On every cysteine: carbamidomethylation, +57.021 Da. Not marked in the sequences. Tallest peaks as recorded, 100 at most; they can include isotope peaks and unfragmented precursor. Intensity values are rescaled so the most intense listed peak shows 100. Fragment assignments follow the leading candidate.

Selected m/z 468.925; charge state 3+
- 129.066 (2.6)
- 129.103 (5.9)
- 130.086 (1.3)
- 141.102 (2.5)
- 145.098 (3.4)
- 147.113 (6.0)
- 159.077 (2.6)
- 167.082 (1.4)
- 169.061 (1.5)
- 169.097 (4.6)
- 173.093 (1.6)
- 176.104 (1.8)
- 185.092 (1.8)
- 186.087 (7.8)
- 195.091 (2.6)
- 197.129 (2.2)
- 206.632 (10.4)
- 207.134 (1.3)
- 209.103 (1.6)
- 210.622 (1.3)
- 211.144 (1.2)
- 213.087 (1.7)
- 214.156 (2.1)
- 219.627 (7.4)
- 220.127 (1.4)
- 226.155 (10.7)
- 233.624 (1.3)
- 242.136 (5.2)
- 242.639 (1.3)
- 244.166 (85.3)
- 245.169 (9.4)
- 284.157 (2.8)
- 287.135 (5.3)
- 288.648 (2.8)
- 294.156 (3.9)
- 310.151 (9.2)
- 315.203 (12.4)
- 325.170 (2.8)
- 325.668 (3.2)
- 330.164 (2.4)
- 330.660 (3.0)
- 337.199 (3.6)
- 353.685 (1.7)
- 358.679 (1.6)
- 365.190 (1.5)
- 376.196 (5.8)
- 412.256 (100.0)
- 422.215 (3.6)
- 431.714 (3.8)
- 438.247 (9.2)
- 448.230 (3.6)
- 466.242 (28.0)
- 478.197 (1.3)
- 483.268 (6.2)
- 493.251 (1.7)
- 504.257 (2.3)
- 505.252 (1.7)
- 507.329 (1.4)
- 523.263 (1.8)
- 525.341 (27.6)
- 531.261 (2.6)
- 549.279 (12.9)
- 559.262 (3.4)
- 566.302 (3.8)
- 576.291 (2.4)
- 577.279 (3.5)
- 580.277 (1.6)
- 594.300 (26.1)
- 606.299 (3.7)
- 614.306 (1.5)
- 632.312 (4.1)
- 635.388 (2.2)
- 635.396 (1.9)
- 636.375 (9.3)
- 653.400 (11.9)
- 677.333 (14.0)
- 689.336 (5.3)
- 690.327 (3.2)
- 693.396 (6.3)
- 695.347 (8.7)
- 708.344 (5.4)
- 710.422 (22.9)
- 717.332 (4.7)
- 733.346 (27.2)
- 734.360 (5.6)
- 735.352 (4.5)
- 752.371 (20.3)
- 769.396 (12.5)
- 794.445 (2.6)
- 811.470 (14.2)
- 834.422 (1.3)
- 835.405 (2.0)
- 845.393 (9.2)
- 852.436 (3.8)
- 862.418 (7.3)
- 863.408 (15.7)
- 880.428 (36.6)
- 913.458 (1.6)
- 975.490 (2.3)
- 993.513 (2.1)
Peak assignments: 147.113 (y1+ +K); 244.166 (y2+ +P); 315.203 (y3+ +A); 412.256 (y4+ +P); 206.632 (y4++); 525.341 (y5+ +I); 653.400 (y6+ +Q); 710.422 (y7+ +G); 811.470 (y8+ +T); 173.093 (b2+ +TA); 310.151 (b3+ +H); 466.242 (b5+ +GV); 233.624 (b5++); 594.300 (b6+ +Q); 695.347 (b7+ +T); 752.371 (b8+ +G); 880.428 (b9+ +Q); 993.513 (b10+ +I); 129.103 (y1-H2O+); 130.086 (y1-NH3+); 226.155 (y2-H2O+); 636.375 (y6-NH3+); 693.396 (y7-NH3+); 794.445 (y8-NH3+); 448.230 (b5-H2O+); 576.291 (b6-H2O+); 577.279 (b6-NH3+); 288.648 (b6-H2O++); 677.333 (b7-H2O+); 734.360 (b8-H2O+); 862.418 (b9-H2O+); 863.408 (b9-NH3+); 431.714 (b9-H2O++); 145.098 (a2+); 438.247 (a5+); 566.302 (a6+); 852.436 (a9+); 141.102 (internal PA-CO); 159.077 (internal TG); 169.097 (internal PA); 186.087 (internal GQ); 209.103 (internal AH); 211.144 (internal IP); 287.135 (internal QTG); 294.156 (internal HGV); 422.215 (internal HGVQ); 207.134 (y4++ 13C); 245.169 (y2+ 13C)
Candidates, best first:
- TAHGVQTGQIPAPK [confident, 99%]
Intensity explained: 75%
Cleavages seen: 11 of 13
Protein's organism: Trichoplusia ni
Measured neutral mass: 1403.753 Da

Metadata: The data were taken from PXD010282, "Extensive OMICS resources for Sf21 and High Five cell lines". Species in the dataset: Spodoptera frugiperda and Trichoplusia ni. Experimental condition: strain: High Five; material: cells; extract: tryptic peptides, high pH reversed-phase prefractionated; method: MaxQuant Andromeda peak list, HCD FTMS. Digestion was done with trypsin. Processing: isotope clusters collapsed and converted to charge 1; other peaks left as measured.